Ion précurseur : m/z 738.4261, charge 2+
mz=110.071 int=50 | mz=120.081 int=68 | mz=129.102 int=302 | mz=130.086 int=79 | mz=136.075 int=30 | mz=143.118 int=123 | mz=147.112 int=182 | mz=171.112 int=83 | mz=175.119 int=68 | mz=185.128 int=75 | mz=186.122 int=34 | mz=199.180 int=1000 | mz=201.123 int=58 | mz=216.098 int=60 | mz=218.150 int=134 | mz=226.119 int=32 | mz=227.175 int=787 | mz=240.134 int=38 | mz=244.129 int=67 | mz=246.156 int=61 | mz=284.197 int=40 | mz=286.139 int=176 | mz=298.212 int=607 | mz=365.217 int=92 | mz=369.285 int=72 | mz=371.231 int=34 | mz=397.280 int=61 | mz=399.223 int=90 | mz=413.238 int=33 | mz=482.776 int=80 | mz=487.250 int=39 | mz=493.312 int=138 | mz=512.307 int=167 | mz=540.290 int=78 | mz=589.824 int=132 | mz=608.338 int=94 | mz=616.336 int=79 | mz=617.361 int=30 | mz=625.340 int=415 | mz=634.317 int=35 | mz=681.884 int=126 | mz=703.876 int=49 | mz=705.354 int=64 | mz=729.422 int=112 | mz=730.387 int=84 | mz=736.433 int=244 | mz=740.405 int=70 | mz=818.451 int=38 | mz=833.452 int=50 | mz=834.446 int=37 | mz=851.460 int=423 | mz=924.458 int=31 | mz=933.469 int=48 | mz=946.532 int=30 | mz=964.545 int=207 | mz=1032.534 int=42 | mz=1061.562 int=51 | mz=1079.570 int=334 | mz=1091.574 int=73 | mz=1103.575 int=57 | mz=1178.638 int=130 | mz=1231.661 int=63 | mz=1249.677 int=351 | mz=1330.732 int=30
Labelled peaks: y1 +K 147.112, y2 +A 218.150, y3 +F 365.217, y4 +K 493.312, y5 +D 608.338, y6 +K 736.433, y7 +N(deam) 851.460, y8 +I 964.545, y8²⁺ 482.776, y9 +D 1079.570, y9²⁺ 540.290, y10 +V 1178.638, y10²⁺ 589.824, y11 +A 1249.677, y11²⁺ 625.340, y12²⁺ +I 681.884, b2 +II 227.175, b3 +A 298.212, b4 +V 397.280, b5 +D 512.307, y1-H2O 129.102, y1-NH3 130.086, y2-NH3 201.123, y7-H2O 833.452, y8-H2O 946.532, y9-H2O 1061.562, y11-H2O 1231.661, y11-H2O²⁺ 616.336, a2 199.180, a4 369.285, p-H2O²⁺ 729.422, AV-CO internal 143.118, AV internal 171.112, IA internal 185.128, N(deam)K internal 244.129, IAV internal 284.197, AVD internal 286.139, IAVD internal 399.223, N(deam)KDK internal 487.250, imm(F) 120.081
Assignment: IIAVDIN(deam)KDKFAK
Conf.: 0.99
Modified residues: deamidation on N7
Calculated mass: 1474.8395 Da
Backbone bonds with an ion: 12 of 12
Measured neutral mass: 1474.838 Da

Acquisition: Species of origin: Homo sapiens. The digestion used trypsin. Ions fragmented via HCD.